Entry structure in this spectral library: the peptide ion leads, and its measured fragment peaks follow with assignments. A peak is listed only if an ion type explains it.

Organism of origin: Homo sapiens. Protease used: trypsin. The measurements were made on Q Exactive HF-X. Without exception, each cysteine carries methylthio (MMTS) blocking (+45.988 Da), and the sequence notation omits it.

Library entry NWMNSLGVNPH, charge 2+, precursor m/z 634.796
156.0780(22) y1,253.1290(48) y2
273.1350(100) a2,301.1290(55) b2
523.2630(36) y5,723.3780(25) y7
837.4140(46) y8,968.4580(77) y9
Estimated confidence: 99%